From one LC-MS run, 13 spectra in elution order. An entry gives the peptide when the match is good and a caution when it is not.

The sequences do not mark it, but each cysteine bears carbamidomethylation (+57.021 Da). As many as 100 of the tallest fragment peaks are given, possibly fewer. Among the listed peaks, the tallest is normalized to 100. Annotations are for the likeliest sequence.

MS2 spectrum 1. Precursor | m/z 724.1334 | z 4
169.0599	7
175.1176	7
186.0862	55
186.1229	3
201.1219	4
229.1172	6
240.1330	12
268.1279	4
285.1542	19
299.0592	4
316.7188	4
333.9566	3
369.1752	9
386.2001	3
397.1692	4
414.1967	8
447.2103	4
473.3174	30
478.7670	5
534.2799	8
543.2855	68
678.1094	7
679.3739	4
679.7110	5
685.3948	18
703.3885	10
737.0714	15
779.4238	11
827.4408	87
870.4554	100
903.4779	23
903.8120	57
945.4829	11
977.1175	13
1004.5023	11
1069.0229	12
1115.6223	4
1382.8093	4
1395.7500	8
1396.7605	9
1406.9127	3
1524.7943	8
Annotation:
175.1176 y1
473.3174 y4
685.3948 y6
478.7670 y8(2+)
543.2855 y9(2+)
679.3739 y18(3+)
779.4238 y21(3+)
827.4408 y23(3+)
870.4554 y24(3+)
903.4779 y25(3+)
186.0862 b2
285.1542 b3
414.1967 b4
534.2799 y9-H2O(2+)
169.0599 b2-NH3
268.1279 b3-NH3
397.1692 b4-NH3
386.2001 a4
186.1229 GK internal
201.1219 VE-CO internal
229.1172 VE internal
679.7110 y18(3+) iso1
903.8120 y25(3+) iso1
Peptide: ANVEGSQTAVASVRPILDERDPDLGKR (90%)

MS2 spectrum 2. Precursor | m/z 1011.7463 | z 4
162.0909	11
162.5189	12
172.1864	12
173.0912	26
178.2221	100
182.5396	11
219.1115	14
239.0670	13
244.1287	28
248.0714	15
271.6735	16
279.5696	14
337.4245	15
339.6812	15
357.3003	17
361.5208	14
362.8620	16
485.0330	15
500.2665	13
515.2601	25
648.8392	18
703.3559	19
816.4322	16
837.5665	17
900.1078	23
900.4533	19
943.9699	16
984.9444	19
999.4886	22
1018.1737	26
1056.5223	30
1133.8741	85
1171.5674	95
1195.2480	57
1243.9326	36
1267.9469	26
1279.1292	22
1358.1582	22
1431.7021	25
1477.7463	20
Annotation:
703.3559 y7
816.4322 y8
1431.7021 y14
1018.1737 y28(3+)
1056.5223 y29(3+)
1243.9326 y34(3+)
173.0912 b2
244.1287 b3
900.4533 y9-NH3
1171.5674 y21-NH3(2+)
515.2601 b6-H2O
Peptide: TAAAFALACDQAGVPLQRYEHRADLPCGSTIGPMTAAR (60%)

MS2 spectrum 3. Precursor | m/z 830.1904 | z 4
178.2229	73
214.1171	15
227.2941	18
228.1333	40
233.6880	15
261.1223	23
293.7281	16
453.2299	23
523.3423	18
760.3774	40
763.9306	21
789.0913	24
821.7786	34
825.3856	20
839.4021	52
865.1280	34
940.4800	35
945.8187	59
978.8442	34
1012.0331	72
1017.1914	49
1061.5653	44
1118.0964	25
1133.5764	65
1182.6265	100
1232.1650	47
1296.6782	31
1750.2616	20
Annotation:
453.2299 y3
839.4021 y7
1012.0331 y18(2+)
1061.5653 y19(2+)
1118.0964 y20(2+)
1182.6265 y21(2+)
1232.1650 y22(2+)
821.7786 y22(3+)
1296.6782 y23(2+)
945.8187 y25(3+)
978.8442 y26(3+)
214.1171 NV internal
228.1333 IN internal
Peptide: GVINVNEEVEIVGIRPETTKTTVTGVEMFR (90%)

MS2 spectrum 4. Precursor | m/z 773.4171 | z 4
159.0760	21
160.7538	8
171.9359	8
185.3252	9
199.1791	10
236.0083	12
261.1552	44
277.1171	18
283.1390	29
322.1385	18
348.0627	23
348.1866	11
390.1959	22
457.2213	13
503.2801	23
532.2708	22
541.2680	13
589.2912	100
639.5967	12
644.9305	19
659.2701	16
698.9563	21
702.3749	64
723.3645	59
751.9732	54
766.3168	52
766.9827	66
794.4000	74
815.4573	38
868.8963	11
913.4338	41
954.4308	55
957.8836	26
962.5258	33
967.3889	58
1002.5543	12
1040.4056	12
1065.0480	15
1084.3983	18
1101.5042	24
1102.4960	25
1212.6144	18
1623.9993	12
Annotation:
348.1866 y4
532.2708 y6
589.2912 y7
702.3749 y8
815.4573 y9
962.5258 y10
913.4338 b9
457.2213 b9(2+)
1212.6144 b12
541.2680 b11-H2O(2+)
Peptide: SSARPALDDVSLKIDKGEFVFLIGPSGSGK (90%)

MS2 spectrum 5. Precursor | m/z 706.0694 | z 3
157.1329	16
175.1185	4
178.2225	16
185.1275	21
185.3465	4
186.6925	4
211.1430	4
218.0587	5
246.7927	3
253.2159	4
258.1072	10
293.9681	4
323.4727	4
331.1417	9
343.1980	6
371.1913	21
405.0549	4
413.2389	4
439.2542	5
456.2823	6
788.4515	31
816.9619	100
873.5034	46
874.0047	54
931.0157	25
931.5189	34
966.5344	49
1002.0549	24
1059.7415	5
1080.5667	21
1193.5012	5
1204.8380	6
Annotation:
175.1185 y1
788.4515 y14(2+)
816.9619 y15(2+)
873.5034 y16(2+)
931.0157 y17(2+)
966.5344 y18(2+)
1002.0549 y19(2+)
185.1275 b2
371.1913 b4
157.1329 a2
343.1980 a4
258.1072 AAD internal
874.0047 y16(2+) iso1
931.5189 y17(2+) iso1
Peptide: IAADIGYPVLVRPSYVLGGR (90%)

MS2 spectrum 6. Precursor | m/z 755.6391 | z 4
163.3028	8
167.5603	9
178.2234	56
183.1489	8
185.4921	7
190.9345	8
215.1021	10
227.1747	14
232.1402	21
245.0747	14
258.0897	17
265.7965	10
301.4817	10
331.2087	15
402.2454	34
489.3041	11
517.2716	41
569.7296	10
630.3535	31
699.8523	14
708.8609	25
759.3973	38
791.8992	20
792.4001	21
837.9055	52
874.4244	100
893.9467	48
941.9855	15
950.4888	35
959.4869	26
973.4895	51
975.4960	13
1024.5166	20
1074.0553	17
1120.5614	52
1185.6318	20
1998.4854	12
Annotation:
232.1402 y2
331.2087 y3
402.2454 y4
517.2716 y5
630.3535 y6
759.3973 y7
874.4244 y8
973.4895 y9
1120.5614 y10
959.4869 b8
708.8609 b12(2+)
893.9467 b15(2+)
950.4888 b16(2+)
699.8523 b12-H2O(2+)
215.1021 VD internal
227.1747 II internal
245.0747 DE internal
258.0897 PC internal
Peptide: VRDLFEQAKQNSPCIIFVDEIDAVGR (90%)

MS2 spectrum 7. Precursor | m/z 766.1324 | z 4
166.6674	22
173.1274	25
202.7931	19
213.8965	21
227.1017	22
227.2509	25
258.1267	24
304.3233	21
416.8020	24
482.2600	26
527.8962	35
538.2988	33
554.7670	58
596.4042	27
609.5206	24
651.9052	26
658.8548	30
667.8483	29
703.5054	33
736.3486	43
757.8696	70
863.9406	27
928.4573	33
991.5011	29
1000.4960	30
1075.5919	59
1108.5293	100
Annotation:
1108.5293 y10
554.7670 y10(2+)
1075.5919 b10
538.2988 b10(2+)
658.8548 b13(2+)
Peptide: HGVADRVQVIPGSFFDEVPDGADLYVMK (60%)

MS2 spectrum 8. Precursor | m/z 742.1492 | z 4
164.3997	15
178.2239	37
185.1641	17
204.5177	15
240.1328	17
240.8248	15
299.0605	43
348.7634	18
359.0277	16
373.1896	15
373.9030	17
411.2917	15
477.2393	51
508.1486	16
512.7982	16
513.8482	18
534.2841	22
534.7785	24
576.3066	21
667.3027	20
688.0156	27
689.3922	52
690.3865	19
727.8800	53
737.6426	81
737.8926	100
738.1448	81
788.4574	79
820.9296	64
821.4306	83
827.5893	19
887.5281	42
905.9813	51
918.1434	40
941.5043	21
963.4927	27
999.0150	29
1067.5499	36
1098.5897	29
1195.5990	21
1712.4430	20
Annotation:
477.2393 y5
576.3066 y6
689.3922 y7
788.4574 y8
887.5281 y9
512.7982 y10(2+)
727.8800 y14(2+)
820.9296 y16(2+)
905.9813 y18(2+)
941.5043 y19(2+)
999.0150 y20(2+)
373.1896 b3
1067.5499 b9-NH3
1195.5990 b11-NH3
737.6426 p-H2O(4+)
737.8926 p-NH3(4+)
411.2917 VVLV internal
738.1448 p-NH3(4+) iso1
821.4306 y16(2+) iso1
Peptide: QPFQQVIKDAGISVSDIDHVVLVGGSTR (90%)

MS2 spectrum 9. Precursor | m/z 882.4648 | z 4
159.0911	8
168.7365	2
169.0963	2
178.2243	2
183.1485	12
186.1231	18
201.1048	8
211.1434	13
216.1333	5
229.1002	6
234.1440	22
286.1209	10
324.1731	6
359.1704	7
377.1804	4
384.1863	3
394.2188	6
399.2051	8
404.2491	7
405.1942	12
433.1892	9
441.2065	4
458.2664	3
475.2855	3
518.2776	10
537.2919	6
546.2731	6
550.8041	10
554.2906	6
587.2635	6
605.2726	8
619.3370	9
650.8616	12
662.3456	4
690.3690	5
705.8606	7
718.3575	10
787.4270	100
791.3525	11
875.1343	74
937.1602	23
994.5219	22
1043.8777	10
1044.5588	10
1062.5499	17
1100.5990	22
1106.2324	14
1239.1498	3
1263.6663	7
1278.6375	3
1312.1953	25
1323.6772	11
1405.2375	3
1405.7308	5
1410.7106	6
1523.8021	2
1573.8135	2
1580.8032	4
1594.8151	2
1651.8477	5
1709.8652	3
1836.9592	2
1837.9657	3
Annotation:
234.1440 y2
404.2491 y4
475.2855 y5
619.3370 y7
690.3690 y8
787.4270 y9
394.2188 y9(2+)
458.2664 y10(2+)
1100.5990 y13
550.8041 y13(2+)
650.8616 y15(2+)
1573.8135 y18
1263.6663 y26(2+)
1312.1953 y27(2+)
875.1343 y27(3+)
1405.2375 y28(2+)
937.1602 y28(3+)
994.5219 y30(3+)
1062.5499 y32(3+)
1106.2324 y33(3+)
211.1434 b2
399.2051 b4
546.2731 b5
718.3575 b7
216.1333 y2-H2O
324.1731 b3-H2O
1410.7106 b27-NH3(2+)
183.1485 a2
518.2776 a5
169.0963 PA internal
186.1231 GK internal
201.1048 PM-CO internal
229.1002 PM internal
286.1209 PMG internal
359.1704 TAW internal
377.1804 GFTA internal
384.1863 PASGA internal
433.1892 PMGF internal
441.2065 PASGAG internal
537.2919 PPWR internal
605.2726 PMGFTA internal
159.0911 immonium W
1405.7308 y28(2+) iso1
Peptide: LPMGFTAWPPWRPGVLFTGDSLGAGKPASGAGISK (99%)

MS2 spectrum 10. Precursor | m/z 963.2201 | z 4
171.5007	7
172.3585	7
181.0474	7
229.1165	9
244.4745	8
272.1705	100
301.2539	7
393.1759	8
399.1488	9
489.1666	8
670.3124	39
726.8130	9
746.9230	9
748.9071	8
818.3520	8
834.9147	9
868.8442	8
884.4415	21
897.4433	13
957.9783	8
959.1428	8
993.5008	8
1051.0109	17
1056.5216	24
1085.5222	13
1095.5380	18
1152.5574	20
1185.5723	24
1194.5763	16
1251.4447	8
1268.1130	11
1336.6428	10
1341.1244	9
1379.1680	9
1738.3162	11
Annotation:
272.1705 y2
670.3124 y6
897.4433 y9
1095.5380 y11
1152.5574 y12
834.9147 b16(2+)
884.4415 b17(2+)
957.9783 b18(2+)
993.5008 b19(2+)
1051.0109 b20(2+)
1194.5763 b23(2+)
1085.5222 b21-H2O(2+)
1185.5723 b23-H2O(2+)
1341.1244 b25-NH3(2+)
399.1488 PADD internal
Peptide: SSETSSESTGHRPVLLVFADSLSYFGPTGGLPADDPR (90%)

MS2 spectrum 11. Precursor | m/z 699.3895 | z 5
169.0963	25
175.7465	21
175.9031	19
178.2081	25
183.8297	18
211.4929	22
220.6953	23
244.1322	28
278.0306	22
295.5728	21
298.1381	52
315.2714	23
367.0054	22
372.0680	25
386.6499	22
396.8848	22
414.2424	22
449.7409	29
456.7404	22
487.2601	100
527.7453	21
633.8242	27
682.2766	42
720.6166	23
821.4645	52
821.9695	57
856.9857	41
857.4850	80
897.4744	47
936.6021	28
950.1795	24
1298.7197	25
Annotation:
487.2601 y5
244.1322 y5(2+)
897.4744 y9
821.4645 b15(2+)
856.9857 b16(2+)
1298.7197 b24(2+)
298.1381 PAE internal
821.9695 b15(2+) iso1
857.4850 b16(2+) iso1
Peptide: RLAAMLFGIGTLHFLAPKPFDSIVPAELPGSAR (60%)

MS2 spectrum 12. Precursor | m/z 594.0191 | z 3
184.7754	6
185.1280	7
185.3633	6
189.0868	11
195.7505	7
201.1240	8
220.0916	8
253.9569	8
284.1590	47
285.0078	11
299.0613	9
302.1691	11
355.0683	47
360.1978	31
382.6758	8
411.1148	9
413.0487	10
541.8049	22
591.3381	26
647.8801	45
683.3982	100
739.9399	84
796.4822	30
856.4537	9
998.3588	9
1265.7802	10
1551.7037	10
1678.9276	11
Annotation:
360.1978 y3
541.8049 y10(2+)
591.3381 y11(2+)
647.8801 y12(2+)
683.3982 y13(2+)
739.9399 y14(2+)
796.4822 y15(2+)
189.0868 b2
302.1691 b3
284.1590 b3-H2O
185.1280 LA internal
Peptide: STLLALVAGLLRPDQGR (90%)

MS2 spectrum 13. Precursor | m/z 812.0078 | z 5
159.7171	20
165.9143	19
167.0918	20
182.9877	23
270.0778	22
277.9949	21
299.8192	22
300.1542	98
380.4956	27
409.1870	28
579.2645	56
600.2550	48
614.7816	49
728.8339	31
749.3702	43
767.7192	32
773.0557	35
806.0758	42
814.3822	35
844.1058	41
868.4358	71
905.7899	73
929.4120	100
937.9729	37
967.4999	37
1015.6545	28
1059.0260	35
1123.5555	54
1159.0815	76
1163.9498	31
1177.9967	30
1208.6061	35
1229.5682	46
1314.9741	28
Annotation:
868.4358 y8
967.4999 y9
937.9729 y18(2+)
1059.0260 y20(2+)
1123.5555 y21(2+)
749.3702 y21(3+)
1159.0815 y22(2+)
773.0557 y22(3+)
1208.6061 y23(2+)
806.0758 y23(3+)
905.7899 y26(3+)
600.2550 b5
814.3822 b7
929.4120 b8
579.2645 b10(2+)
614.7816 b11(2+)
728.8339 b13(2+)
300.1542 LDA internal
Peptide: ARPCDLTDLDAIDALVAEIESDHGGLDILVNNAGHSIR (90%)

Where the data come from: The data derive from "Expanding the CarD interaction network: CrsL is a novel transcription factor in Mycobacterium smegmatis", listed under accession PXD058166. The sample under study is from Mycolicibacterium smegmatis. FLAG pull-downs were used to find interaction partners of the essential transcription factor CarD and of ApeB in Mycobacterium smegmatis. Eluates from CarD-FLAG, ApeB-FLAG and untagged wild-type strains were analysed at exponential and stationary growth phase, one run each. Digested with trypsin. Measured on Orbitrap Fusion Lumos (HCD).